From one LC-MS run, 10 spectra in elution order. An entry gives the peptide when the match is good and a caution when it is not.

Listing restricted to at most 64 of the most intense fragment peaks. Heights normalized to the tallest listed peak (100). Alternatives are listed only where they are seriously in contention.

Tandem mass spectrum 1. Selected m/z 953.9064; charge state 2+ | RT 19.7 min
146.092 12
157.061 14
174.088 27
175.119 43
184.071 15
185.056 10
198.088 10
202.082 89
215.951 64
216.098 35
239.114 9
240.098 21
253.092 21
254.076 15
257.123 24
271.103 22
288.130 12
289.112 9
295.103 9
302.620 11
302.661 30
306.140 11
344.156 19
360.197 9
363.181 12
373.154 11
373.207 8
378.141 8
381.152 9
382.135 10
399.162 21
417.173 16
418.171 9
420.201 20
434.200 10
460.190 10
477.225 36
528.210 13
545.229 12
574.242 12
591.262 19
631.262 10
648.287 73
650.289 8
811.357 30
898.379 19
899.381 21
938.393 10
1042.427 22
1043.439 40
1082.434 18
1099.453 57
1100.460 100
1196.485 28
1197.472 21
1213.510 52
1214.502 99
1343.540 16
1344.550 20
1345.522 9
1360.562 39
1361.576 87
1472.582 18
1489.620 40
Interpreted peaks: y1+ (175.119), y3+ (363.181), y4+ (420.201), y5+ (477.225), y6+ (591.262), y7+ (648.287), y8+ (811.357), y9+ (898.379), y11+ (1042.427), y12+ (1099.453), y13+ (1213.510), y14+ (1360.562), b2+ (202.082), b3+ (289.112), b4+ (417.173), b5+ (545.229), y5-NH3+ (460.190), y6-NH3+ (574.242), y7-NH3+ (631.262), y10-NH3+ (938.393), y12-NH3+ (1082.434), y13-NH3+ (1196.485), y14-NH3+ (1343.540), b2-H2O+ (184.071), b2-NH3+ (185.056), b3-H2O+ (271.103), b4-H2O+ (399.162), b5-NH3+ (528.210), a2+ (174.088), SQ-H2O internal (198.088), SQ internal (216.098), QQ internal (257.123), SQQ internal (344.156), y9+ isotope (899.381), y11+ isotope (1043.439), y12+ isotope (1100.460), y14-NH3+ isotope (1344.550), y14+ isotope (1361.576)
ID: NSSQQFNGSGSYGNGGGMR picked at isotope +2
ID confidence: very high, 98%
Chemical formula: C75H113N27O30S; Theoretical neutral mass: 1903.7867 Da

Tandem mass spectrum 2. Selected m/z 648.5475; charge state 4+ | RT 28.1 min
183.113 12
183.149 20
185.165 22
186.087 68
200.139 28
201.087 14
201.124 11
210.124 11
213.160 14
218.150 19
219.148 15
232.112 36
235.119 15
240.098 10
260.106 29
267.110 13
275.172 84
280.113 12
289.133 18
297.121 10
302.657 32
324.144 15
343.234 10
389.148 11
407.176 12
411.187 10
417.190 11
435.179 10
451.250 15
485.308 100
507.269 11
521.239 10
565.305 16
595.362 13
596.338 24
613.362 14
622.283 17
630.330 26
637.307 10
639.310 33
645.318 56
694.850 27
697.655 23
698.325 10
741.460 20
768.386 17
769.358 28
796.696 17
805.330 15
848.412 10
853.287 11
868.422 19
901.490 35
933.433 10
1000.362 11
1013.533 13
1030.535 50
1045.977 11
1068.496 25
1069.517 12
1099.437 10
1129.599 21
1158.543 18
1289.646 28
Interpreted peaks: y2+ (218.150), y3+ (275.172), y5+ (485.308), y6+ (613.362), y7+ (741.460), y8+ (901.490), y8++ (451.250), y9+ (1030.535), y10+ (1129.599), y10++ (565.305), y11+ (1289.646), y11++ (645.318), y12++ (694.850), y13++ (768.386), y14++ (848.412), y17++ (1045.977), y17+++ (697.655), b2+ (186.087), y2-H2O+ (200.139), y2-NH3+ (201.124), y6-NH3+ (596.338), b3-NH3+ (297.121), VC[Carbamidomethyl]-CO internal (232.112), VC[Carbamidomethyl] internal (260.106), HE internal (267.110), C[Carbamidomethyl]K internal (289.133), WH internal (324.144), C[Carbamidomethyl]VE internal (389.148), C[Carbamidomethyl]FV internal (407.176), C[Carbamidomethyl]KQ internal (417.190)
ID: GQQWHEEC[Carbamidomethyl]FVC[Carbamidomethyl]VEC[Carbamidomethyl]KQPIGAK picked at isotope +1
ID confidence: very high, 99%
Chemical formula: C111H168N32O34S3; Theoretical neutral mass: 2589.1563 Da

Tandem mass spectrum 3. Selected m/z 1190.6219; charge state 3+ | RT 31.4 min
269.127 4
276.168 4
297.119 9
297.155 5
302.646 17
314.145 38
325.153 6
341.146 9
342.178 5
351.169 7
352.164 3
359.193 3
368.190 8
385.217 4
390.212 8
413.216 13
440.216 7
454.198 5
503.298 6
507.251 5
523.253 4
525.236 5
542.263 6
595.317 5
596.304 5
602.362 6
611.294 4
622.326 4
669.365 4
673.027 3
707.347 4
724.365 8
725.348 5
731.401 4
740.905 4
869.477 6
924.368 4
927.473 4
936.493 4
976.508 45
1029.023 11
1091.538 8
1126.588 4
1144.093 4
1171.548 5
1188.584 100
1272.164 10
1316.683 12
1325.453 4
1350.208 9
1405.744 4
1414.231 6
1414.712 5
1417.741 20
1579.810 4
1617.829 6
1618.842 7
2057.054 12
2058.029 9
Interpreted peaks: y2+ (276.168), y3+ (390.212), y4+ (503.298), y5+ (602.362), y6+ (731.401), y9+ (976.508), y10+ (1091.538), y11+ (1188.584), y12+ (1316.683), y13+ (1417.741), y15+ (1617.829), y19+ (2057.054), y19++ (1029.023), y24++ (1272.164), y26++ (1350.208), y27++ (1414.231), b3+ (314.145), b4+ (413.216), b5+ (542.263), y11-NH3+ (1171.548), y27-NH3++ (1405.744), b3-NH3+ (297.119), b5-NH3+ (525.236), b7-H2O+ (724.365), b7-NH3+ (725.348), a4+ (385.217), PNE internal (341.146), NQV internal (342.178), GSIT internal (359.193), PNEV internal (440.216), y15+ isotope (1618.842)
ID: ANQVESLQGVGSITKPNEVTVTKPDGSTEVINTR picked at isotope +1
ID confidence: very high, 98%
Chemical formula: C150H254N44O56; Theoretical neutral mass: 3567.8380 Da

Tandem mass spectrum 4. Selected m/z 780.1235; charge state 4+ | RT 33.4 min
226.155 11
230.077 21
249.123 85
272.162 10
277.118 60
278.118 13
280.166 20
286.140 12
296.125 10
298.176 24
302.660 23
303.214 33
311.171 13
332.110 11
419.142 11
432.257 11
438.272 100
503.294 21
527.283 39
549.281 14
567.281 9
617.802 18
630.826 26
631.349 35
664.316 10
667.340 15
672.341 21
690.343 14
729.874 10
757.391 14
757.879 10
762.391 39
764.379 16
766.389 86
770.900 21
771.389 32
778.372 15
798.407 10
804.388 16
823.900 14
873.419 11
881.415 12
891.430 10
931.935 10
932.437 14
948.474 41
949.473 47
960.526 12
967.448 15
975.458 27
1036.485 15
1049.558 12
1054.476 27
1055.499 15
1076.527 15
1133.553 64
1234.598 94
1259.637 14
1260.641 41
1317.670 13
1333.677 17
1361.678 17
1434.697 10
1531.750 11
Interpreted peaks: y2+ (303.214), y3+ (432.257), y4+ (503.294), y5+ (631.349), y6+ (762.391), y7+ (948.474), y8+ (1076.527), y9+ (1133.553), y9++ (567.281), y10+ (1234.598), y10++ (617.802), y11+ (1333.677), y11++ (667.340), y12+ (1434.697), y13+ (1531.750), y13++ (766.389), y14++ (823.900), y15++ (881.415), y16++ (931.935), y17++ (975.458), b2+ (277.118), b6+ (690.343), b7+ (804.388), b8+ (967.448), b9+ (1054.476), y13-H2O++ (757.391), y13-NH3++ (757.879), b6-H2O+ (672.341), b9-H2O+ (1036.485), a2+ (249.123), PTV-H2O internal (280.166), PTV internal (298.176), TDD internal (332.110), STDD internal (419.142), y16++ isotope (932.437), y7+ isotope (949.473)
ID: FEADKVNYSISTDDPTVTGQWMQAEKR picked at isotope +1
ID confidence: very high, 99%
Chemical formula: C135H206N36O47S; Theoretical neutral mass: 3115.4557 Da

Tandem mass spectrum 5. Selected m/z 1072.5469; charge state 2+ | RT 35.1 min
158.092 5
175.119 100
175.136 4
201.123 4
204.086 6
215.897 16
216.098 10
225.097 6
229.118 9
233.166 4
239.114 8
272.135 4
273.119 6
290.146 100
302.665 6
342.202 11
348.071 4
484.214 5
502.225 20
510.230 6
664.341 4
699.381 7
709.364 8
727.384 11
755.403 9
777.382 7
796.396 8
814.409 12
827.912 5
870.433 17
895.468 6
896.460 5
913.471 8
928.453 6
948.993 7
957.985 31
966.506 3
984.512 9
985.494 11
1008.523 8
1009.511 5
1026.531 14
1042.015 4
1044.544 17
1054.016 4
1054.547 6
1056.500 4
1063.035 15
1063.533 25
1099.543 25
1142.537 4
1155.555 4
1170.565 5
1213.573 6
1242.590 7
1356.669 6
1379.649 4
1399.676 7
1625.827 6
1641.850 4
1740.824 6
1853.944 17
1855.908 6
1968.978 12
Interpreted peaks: y1+ (175.119), y2+ (290.146), y4+ (502.225), y9+ (1044.544), y14++ (777.382), y15++ (827.912), y17++ (957.985), b2+ (229.118), b3+ (342.202), b6+ (727.384), b7+ (814.409), b8+ (913.471), b9+ (984.512), b10+ (1099.543), b15+ (1641.850), b17+ (1853.944), b18+ (1968.978), y1-NH3+ (158.092), y2-H2O+ (272.135), y2-NH3+ (273.119), y4-H2O+ (484.214), y8-NH3+ (928.453), y9-H2O+ (1026.531), y10-NH3+ (1142.537), y11-NH3+ (1213.573), y13-NH3+ (1399.676), b6-H2O+ (709.364), b7-H2O+ (796.396), b8-H2O+ (895.468), b9-H2O+ (966.506), a2+ (201.123), a6+ (699.381), parent-H2O++ (1063.035), parent-NH3++ (1063.533), HS internal (225.097), TH internal (239.114)
ID: LDLFTHSVADVSSLRPDDR picked at isotope +1
ID confidence: very high, 99%
Chemical formula: C92H147N27O32; Theoretical neutral mass: 2142.0705 Da

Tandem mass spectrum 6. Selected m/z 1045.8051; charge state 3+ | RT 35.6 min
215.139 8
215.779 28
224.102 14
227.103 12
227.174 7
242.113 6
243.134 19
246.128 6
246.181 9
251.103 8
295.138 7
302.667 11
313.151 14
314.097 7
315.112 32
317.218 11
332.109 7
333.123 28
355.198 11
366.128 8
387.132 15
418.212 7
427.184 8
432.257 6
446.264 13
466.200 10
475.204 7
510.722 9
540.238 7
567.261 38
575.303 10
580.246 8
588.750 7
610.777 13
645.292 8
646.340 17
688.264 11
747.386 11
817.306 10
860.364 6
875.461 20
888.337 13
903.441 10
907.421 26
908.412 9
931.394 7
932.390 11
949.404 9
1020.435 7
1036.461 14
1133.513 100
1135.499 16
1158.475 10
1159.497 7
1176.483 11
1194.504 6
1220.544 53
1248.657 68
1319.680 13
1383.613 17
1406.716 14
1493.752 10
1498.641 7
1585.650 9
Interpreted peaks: y2+ (246.181), y3+ (317.218), y4+ (446.264), y5+ (575.303), y6+ (646.340), y7+ (747.386), y8+ (907.421), y9+ (1036.461), y10+ (1133.513), y10++ (567.261), y11+ (1220.544), y11++ (610.777), y12+ (1383.613), y13+ (1498.641), b3+ (333.123), b10+ (949.404), b11+ (1020.435), b13+ (1194.504), b3-H2O+ (315.112), b9-H2O+ (860.364), b10-H2O+ (931.394), b13-H2O+ (1176.483), LE-CO internal (215.139), PE internal (227.103), IL internal (227.174), LE internal (243.134), YS internal (251.103), ESD-H2O internal (314.097), ESD internal (332.109), SDY internal (366.128), PEC[Carbamidomethyl] internal (387.132), PEC[Carbamidomethyl]TAE internal (688.264), b10-H2O+ isotope (932.390)
ID: ATC[Carbamidomethyl]IGSNSSAASSILESDYSPEC[Carbamidomethyl]TAEEAVK picked at isotope +1
ID confidence: high, 90%
Chemical formula: C127H204N34O54S2; Theoretical neutral mass: 3133.3704 Da

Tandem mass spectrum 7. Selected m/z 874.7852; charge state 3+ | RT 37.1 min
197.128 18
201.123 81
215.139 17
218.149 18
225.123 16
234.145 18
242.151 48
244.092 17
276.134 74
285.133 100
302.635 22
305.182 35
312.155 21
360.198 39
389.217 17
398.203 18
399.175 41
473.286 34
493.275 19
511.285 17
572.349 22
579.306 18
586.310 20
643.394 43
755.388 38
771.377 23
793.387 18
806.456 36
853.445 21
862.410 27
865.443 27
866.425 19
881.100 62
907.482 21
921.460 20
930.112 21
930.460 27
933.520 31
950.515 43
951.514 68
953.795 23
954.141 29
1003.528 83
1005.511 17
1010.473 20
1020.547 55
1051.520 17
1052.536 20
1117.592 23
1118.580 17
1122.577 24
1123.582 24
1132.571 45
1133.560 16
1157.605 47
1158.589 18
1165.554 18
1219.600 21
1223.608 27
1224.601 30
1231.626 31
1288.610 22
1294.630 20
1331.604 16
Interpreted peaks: y2+ (218.149), y3+ (305.182), y10+ (1117.592), y20++ (1132.571), y20+++ (755.388), b2+ (242.151), b20++ (1158.589), y2-NH3+ (201.123), y9-H2O++ (493.275), y20-H2O++ (1123.582), b2-NH3+ (225.123)
ID: IQDTANHLTC[Carbamidomethyl]LHVNLC[Carbamidomethyl]QLALSAK picked at isotope +2
ID confidence: very low, 30%
Runners-up: IQDTAN[Deamidated]HLTC[Carbamidomethyl]LHVNLC[Carbamidomethyl]QLALSAK picked at isotope +1 (very low, 5%)
The 1 Da shift has two readings: isotope or deamidation.

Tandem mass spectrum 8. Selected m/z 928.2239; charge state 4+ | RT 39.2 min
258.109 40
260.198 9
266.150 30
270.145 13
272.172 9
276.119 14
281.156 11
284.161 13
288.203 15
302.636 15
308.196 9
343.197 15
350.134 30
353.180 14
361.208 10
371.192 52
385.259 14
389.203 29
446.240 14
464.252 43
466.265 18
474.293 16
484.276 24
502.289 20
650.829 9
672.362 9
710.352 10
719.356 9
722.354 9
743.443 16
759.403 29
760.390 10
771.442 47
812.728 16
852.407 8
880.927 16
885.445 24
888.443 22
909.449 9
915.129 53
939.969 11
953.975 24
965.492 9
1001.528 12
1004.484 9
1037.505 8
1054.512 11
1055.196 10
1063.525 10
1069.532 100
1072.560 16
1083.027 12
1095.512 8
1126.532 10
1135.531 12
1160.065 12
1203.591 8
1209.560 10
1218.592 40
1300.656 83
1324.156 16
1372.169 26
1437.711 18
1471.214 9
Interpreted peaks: y2+ (272.172), y3+ (385.259), y6+ (672.362), y7+ (759.403), y8+ (888.443), y9+ (1001.528), y10+ (1072.560), y11+ (1203.591), y12+ (1300.656), y12++ (650.829), y13+ (1437.711), y13++ (719.356), y15++ (852.407), y16++ (880.927), y19++ (1054.512), y20++ (1083.027), y20+++ (722.354), y21++ (1126.532), y23++ (1218.592), y23+++ (812.728), y26++ (1372.169), y26+++ (915.129), y28++ (1471.214), y31+++ (1069.532), b3+ (276.119), b4+ (389.203), b5+ (502.289), y13-H2O++ (710.352), y23-H2O++ (1209.560), b3-H2O+ (258.109), b4-H2O+ (371.192), b5-H2O+ (484.276), a4+ (361.208), a5+ (474.293), PPA internal (266.150), APT internal (270.145), LPP internal (308.196), PPAPT internal (464.252)
ID: TSSLLPPAPTPPLPSSGTFVGHEHPMALESGTELPR picked at isotope +2
ID confidence: very high, 99%
Chemical formula: C165H259N43O52S; Theoretical neutral mass: 3706.8665 Da

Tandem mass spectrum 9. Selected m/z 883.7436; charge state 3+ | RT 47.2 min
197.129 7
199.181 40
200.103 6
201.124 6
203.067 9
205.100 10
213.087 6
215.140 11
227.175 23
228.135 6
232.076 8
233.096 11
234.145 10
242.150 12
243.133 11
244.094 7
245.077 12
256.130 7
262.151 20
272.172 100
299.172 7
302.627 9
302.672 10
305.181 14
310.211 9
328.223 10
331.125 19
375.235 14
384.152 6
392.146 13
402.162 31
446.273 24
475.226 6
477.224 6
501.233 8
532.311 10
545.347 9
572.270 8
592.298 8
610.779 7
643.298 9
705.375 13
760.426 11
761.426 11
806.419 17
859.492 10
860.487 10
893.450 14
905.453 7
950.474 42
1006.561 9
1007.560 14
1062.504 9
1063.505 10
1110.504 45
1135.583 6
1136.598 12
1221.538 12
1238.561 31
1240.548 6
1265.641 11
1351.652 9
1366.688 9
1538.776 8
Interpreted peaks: y2+ (262.151), y3+ (375.235), y4+ (446.273), y5+ (545.347), y6+ (705.375), y7+ (806.419), y8+ (893.450), y9+ (950.474), y10+ (1110.504), y11+ (1238.561), y12+ (1351.652), b2+ (203.067), b3+ (331.125), b4+ (402.162), b5+ (501.233), b6+ (572.270), b7+ (643.298), y11-NH3+ (1221.538), y11-H2O++ (610.779), b4-H2O+ (384.152), QA internal (200.103), LS internal (201.124), IQ internal (242.150), DQ internal (244.094), DE internal (245.077), QAV internal (299.172), DEF internal (392.146)
ID: SDQAVAAYVDEFIQC[Carbamidomethyl]GSTC[Carbamidomethyl]VALSR picked at isotope +2
ID confidence: very high, 99%
Chemical formula: C111H175N31O40S2; Theoretical neutral mass: 2646.2054 Da

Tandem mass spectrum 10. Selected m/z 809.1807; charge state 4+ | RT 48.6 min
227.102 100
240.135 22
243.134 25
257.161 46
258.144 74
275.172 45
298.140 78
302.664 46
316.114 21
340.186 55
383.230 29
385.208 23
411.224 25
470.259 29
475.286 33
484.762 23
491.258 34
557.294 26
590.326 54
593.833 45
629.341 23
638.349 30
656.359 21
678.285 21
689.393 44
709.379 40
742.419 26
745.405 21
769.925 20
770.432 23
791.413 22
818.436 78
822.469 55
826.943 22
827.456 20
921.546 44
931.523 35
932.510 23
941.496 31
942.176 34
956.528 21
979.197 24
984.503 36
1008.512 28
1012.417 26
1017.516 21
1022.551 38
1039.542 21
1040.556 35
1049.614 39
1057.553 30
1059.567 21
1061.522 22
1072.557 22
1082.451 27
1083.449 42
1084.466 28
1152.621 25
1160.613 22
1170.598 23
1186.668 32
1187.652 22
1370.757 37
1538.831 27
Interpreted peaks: y2+ (275.172), y4+ (475.286), y5+ (638.349), y6+ (709.379), y7+ (822.469), y8+ (921.546), y9+ (1049.614), y10+ (1186.668), y10++ (593.833), y13++ (745.405), y14++ (826.943), y17++ (984.503), y24+++ (941.496), y25+++ (979.197), b3+ (298.140), b4+ (411.224), b9+ (1039.542), b10+ (1152.621), y2-H2O+ (257.161), y2-NH3+ (258.144), y14-NH3++ (818.436), a4+ (383.230), GEE internal (316.114), PEL internal (340.186)
ID: APELLFRPDLIGEEYFGVHQVLAYSIQK picked at isotope +1
ID confidence: very high, 99%
Chemical formula: C152H230N36O42; Theoretical neutral mass: 3231.6968 Da

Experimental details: Organism: Echinococcus multilocularis. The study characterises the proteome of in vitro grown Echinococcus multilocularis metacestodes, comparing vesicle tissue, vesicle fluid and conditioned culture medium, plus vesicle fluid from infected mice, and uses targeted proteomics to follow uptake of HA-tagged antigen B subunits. Sample details: material: metacestode vesicle tissue; method: nanoLC C18, Q Exactive, data-dependent label-free. Enzymatic digestion was performed using trypsin. Fragmentation method: HCD.